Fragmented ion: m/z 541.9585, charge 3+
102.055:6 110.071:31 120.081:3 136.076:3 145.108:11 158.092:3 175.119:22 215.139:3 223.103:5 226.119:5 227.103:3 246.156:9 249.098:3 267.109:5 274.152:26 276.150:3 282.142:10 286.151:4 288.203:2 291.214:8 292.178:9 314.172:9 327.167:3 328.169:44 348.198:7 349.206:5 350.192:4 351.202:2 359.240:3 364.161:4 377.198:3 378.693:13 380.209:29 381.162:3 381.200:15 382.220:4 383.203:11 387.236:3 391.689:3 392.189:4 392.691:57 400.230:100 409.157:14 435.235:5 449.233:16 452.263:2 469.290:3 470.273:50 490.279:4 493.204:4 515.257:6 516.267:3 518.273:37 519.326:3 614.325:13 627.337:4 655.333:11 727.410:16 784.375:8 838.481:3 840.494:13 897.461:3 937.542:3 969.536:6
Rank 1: (itraq4)-FPEHELIVDPQR
Certainty: near certain
Modified residues: an iTRAQ 4-plex tag on the N-terminus
Calculated mass: 1622.8538 Da
Precursor error: -0.1 ppm
Explained intensity: 64%
Backbone bonds with an ion: 9 of 11
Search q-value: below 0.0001
Protein match: Hypoxia up-regulated protein 1 (Hyou1, Q9JKR6)
Species: Mus musculus
Observed mass: 1622.854 Da
Order not shown by the fragments: P2-E3, P10-Q11
Ions assigned: 102.055 -> immonium E, 110.071 -> immonium H, 120.081 -> immonium F, 145.108 -> whole tag, 158.092 -> y1-NH3, 175.119 -> y1, 226.119 -> internal PQ, 227.103 -> internal PE, 249.098 -> internal EH-H2O, 267.109 -> internal EH, 286.151 -> y2-NH3, 292.178 -> b1, 328.169 -> b4 2+, 364.161 -> internal PEH, 382.220 -> y3-H2O, 383.203 -> y3-NH3, 392.691 -> b5 2+, 400.230 -> y3, 449.233 -> b6 2+, 490.279 -> a3, 493.204 -> internal PEHE, 515.257 -> y4, 518.273 -> b3, 614.325 -> y5, 627.337 -> a4, 655.333 -> b4, 727.410 -> y6, 784.375 -> b5, 840.494 -> y7, 897.461 -> b6, 969.536 -> y8

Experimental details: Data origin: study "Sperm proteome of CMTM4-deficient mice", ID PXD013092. Organism(s): Mus musculus. Experimental condition: material: sperm; itraq mix: Cmtm4 knockout and wild type. Protein cleavage by trypsin. The spectra were recorded on Q Exactive.